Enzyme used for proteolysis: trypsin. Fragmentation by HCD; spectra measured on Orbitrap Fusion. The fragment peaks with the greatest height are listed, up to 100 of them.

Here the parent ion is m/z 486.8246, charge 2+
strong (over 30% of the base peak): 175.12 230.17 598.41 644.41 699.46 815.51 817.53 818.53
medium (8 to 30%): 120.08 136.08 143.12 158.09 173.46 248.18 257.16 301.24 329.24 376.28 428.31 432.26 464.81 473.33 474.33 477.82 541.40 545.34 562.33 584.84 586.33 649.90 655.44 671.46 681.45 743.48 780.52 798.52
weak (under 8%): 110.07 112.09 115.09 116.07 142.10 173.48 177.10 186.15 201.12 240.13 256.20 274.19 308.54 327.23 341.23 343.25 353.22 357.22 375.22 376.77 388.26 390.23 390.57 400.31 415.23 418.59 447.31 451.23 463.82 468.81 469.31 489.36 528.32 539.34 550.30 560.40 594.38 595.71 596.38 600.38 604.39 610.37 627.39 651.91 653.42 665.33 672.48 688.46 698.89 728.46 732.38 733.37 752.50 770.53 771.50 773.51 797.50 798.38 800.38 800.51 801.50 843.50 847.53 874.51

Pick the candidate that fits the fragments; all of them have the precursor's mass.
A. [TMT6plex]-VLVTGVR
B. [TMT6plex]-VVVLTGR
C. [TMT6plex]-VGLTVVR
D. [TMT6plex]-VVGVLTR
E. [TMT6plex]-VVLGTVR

Choice E ([TMT6plex]-VVLGTVR). For the b and y ions, the match counts are 8 for A, 6 for B, 6 for C, 6 for D and 11 for E.

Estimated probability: 0.99
Marked peaks:
mz,ion
112.09,immonium R-NH3
158.09,y1-NH3
175.12,y1
230.17,cleaved tag
257.16,y2-NH3
274.19,y2
301.24,a1
329.24,b1
400.31,a2
415.23,y4-NH3
428.31,b2
432.26,y4
477.82,p-H2O²⁺
528.32,y5-NH3
541.40,b3
545.34,y5
598.41,b4
627.39,y6-NH3
644.41,y6
671.46,a5
681.45,b5-H2O
699.46,b5
780.52,b6-H2O
798.52,b6